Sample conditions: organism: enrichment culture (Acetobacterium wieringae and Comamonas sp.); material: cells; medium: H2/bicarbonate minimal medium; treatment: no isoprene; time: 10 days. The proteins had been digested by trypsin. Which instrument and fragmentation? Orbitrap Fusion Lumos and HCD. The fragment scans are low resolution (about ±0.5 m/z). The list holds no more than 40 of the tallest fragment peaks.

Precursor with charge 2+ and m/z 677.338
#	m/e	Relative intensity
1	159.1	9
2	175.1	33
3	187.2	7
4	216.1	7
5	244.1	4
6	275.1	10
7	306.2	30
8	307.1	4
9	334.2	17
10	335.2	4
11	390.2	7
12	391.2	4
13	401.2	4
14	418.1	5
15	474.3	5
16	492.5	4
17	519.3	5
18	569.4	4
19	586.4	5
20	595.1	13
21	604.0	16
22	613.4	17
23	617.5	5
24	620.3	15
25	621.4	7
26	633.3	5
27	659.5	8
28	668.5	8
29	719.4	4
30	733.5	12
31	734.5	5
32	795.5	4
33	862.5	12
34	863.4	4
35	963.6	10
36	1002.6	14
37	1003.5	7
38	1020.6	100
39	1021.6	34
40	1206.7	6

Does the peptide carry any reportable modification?
The answer is no.

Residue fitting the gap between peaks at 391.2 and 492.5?
Measured gap 101.3 versus residue mass 101.0: a match to threonine (T).

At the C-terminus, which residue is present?
Lysine, written K.

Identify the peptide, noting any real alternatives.
FWGTELTEDKK (99%)

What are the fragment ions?
y9 (1020.6), y9 13C (1021.6), a2 (306.2), b2 (334.2), y10^2 (604.0), y5 (620.3), y9-18 (1002.6), y7 (862.5), y6 (733.5), y8 (963.6), y2 (275.1), imm W (159.1), parent-18^2 (668.5), y3 (390.2), y10 (1206.7), b4-18 (474.3), y4 (519.3), b3 (391.2), b4 (492.5), y7 13C (863.4)

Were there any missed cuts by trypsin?
Missed cleavages: 1; C-terminal to K10.

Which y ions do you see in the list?
y2, y3, y4, y5, y6, y7, y8, y9 and y10.

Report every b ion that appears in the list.
b2, b3 and b4.

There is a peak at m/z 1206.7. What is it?
Peak at m/z 1206.7, assigned y10: the last 10 residues (WGTELTEDKK), charge 1+.